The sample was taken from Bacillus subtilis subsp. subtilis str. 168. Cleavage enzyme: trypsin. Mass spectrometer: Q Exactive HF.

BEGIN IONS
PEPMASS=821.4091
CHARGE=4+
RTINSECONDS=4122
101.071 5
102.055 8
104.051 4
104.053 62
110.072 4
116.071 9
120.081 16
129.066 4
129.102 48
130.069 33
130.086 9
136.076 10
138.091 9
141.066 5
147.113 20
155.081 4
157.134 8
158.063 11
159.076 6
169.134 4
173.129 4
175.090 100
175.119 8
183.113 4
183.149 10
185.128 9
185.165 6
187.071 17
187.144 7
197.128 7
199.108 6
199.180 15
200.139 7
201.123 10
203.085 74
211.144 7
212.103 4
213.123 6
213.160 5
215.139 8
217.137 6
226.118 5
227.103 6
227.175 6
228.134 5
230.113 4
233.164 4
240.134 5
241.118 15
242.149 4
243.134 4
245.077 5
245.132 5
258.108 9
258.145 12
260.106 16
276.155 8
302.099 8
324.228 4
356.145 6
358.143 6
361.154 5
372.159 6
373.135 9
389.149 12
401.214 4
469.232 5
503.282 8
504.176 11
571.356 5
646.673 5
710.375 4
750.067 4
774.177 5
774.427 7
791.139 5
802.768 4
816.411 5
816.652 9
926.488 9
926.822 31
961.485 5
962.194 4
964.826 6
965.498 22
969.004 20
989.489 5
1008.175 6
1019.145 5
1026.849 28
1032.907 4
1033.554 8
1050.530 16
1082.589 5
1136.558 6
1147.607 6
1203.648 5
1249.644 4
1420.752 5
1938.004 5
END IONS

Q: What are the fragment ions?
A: {"147.113": "y1", "276.155": "y2", "503.282": "y4", "989.489": "y8", "1136.558": "y9", "1249.644": "y10", "710.375": "y12 2+", "969.004": "y17 2+", "1082.589": "y19 2+", "1203.648": "y21 2+", "802.768": "y21 3+", "203.085": "b2", "260.106": "b3", "389.149": "b4", "504.176": "b5", "129.102": "y1-H2O", "130.086": "y1-NH3", "258.145": "y2-H2O", "130.069": "y2-NH3 2+", "175.090": "a2", "361.154": "a4", "129.066": "AG internal", "155.081": "PG internal", "159.076": "GE-CO internal", "173.129": "TV-CO internal", "183.113": "TV-H2O internal", "187.071": "GE internal", "199.108": "PE-CO internal", "199.180": "LL-CO internal", "200.139": "QV-CO internal", "201.123": "TV internal", "215.139": "IE-CO internal", "227.103": "PE internal", "227.175": "LL internal", "228.134": "QV internal", "243.134": "IE internal", "245.077": "ED internal", "258.108": "AGE internal", "302.099": "GED internal", "373.135": "EDQ internal", "101.071": "immonium Q", "102.055": "immonium E", "104.053": "immonium M", "120.081": "immonium F", "136.076": "immonium Y"}

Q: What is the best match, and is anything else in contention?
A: MAGEDPEM[Oxidation]IEVKPGYTVGLLFNKEDQVEK, probability 0.90

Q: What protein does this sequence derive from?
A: Regulator of sigma-W protease RasP (rasP, O31754), residues 69 to 97.

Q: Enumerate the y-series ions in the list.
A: y1, y2, y4, y8, y9, y10, y12, y17, y19 and y21.